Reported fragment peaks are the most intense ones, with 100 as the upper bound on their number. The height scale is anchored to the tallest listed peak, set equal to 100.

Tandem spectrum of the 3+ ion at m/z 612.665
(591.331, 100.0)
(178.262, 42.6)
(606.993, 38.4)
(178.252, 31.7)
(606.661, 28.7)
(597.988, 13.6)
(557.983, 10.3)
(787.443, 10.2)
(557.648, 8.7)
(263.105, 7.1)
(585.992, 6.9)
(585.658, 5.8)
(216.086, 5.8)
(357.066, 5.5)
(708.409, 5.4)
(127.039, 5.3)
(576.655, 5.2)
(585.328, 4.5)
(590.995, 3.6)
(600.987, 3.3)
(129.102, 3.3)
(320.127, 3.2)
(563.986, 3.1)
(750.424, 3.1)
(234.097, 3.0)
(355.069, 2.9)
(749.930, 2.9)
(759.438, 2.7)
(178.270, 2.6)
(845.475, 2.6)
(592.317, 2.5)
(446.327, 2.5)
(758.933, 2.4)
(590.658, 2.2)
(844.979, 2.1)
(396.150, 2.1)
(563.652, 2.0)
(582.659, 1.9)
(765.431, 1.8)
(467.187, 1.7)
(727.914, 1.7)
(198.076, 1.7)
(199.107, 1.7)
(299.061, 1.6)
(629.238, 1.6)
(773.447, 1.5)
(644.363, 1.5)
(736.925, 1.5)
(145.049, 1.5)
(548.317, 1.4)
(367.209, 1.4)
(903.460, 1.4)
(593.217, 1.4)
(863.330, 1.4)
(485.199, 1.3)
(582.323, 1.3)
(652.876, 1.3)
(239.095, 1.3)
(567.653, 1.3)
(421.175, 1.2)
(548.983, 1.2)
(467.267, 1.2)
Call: TGYRVRVTPKEKTGPM[Oxidation] - good, 90%
PTMs: oxidation on M16 | Matched intensity: 50% | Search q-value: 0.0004 | Protein match: Fibronectin (FN1, P02751) | Residues: 1841-1856 | Protein's organism: Homo sapiens | Observed mass: 1834.973 Da
Explained peaks: 591.331: parent-CH4SO 3+, 606.993: parent-NH3 3+, 606.661: parent-H2O 3+, 787.443: b14 2+, 263.105: y2, 708.409: b12 2+, 320.127: y3, 750.424: b13-NH3 2+, 749.930: b13-H2O 2+, 759.438: b13 2+ iso1, 758.933: b13 2+, 199.107: y2-CH4SO, 644.363: b11 2+, 367.209: b6 2+, 903.460: y8, 421.175: y4, 467.267: b8 2+

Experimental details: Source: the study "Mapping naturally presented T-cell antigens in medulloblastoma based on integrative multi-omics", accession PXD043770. Sampled organism(s): Homo sapiens. Recorded for this sample: material: brain tumor tissue; clinical group: medulloblastoma; extract: HLA class II immunoprecipitation (Tü39 and L243). These are peptides measured without any protease digest. Fragmentation by HCD; spectra measured on Orbitrap Fusion Lumos.